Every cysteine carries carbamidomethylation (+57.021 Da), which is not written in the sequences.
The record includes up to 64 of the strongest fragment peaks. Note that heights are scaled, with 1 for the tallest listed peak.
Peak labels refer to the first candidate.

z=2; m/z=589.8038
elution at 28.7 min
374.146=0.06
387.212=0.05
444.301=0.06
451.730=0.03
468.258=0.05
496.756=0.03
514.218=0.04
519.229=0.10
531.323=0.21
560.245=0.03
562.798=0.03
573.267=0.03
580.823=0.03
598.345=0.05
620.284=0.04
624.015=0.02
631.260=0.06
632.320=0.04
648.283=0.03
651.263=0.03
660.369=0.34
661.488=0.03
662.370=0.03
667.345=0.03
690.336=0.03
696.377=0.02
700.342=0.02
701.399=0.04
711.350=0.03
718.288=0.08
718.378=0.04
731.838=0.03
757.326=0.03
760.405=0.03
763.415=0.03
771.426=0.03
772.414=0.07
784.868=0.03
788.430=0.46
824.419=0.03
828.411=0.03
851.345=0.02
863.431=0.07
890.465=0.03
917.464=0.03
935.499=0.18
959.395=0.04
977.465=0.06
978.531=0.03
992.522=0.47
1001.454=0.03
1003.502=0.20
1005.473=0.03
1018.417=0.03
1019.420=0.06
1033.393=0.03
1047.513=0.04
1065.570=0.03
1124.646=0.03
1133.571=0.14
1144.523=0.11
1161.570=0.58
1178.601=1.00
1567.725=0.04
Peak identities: 444.301: y4+, 531.323: y5+, 660.369: y6+, 788.430: y7+, 935.499: y8+, 468.258: y8++, 992.522: y9+, 496.756: y9++, 519.229: b4+, 648.283: b5+, 631.260: b5-NH3+, 718.288: b6-NH3+, 620.284: a5+, 1178.601: precursor+
Likeliest peptide: WGFQESGVLR 0.99
Elemental formula: C54H79N15O15
Monoisotopic mass: 1177.5880 Da
Share of listed intensity explained: 54%
Order not shown by the fragments: G7-R10

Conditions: Biological source: Phytophthora nicotianae. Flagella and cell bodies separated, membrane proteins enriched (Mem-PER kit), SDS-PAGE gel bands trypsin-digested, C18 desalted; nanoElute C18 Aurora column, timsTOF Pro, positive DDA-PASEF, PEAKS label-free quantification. The sample: material: zoospore flagella membrane fraction; time: zoospore stage; medium: V8 liquid medium, then 2% water agar for 7 days, zoospores released in water; extract: membrane-enriched (Mem-PER), SDS-PAGE gel band in-gel tryptic digest. Proteolysis: trypsin. Acquisition instrument: timsTOF Pro.